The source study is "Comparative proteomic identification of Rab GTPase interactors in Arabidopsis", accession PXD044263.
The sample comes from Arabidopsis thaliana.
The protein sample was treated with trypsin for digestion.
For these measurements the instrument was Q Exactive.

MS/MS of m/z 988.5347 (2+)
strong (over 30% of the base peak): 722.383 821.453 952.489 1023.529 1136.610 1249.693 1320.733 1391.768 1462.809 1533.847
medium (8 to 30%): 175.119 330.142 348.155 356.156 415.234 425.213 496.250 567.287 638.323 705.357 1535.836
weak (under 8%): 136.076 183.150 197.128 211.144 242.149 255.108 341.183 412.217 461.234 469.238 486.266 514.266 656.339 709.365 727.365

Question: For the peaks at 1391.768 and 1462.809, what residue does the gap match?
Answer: Taking the difference yields 71.041, in agreement with alanine (A), residue mass 71.037.

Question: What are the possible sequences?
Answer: GSGAGLAAAALLAMVPSYISR (almost certain, 99%)

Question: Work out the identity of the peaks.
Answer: 136.076 = immonium Y, 175.119 = y1, 197.128 = int(VP), 242.149 = int(AGL), 255.108 = b4-H2O, 330.142 = b5, 348.155 = int(PSY), 415.234 = int(LAMV), 425.213 = b6-H2O, 486.266 = a7, 496.250 = b7-H2O, 514.266 = b7, 567.287 = b8-H2O, 638.323 = b9-H2O, 656.339 = b9, 705.357 = y6-NH3, 709.365 = b10-H2O, 722.383 = y6, 727.365 = b10, 821.453 = y7, 952.489 = y8, 1023.529 = y9, 1136.610 = y10, 1249.693 = y11, 1320.733 = y12, 1391.768 = y13, 1462.809 = y14, 1533.847 = y15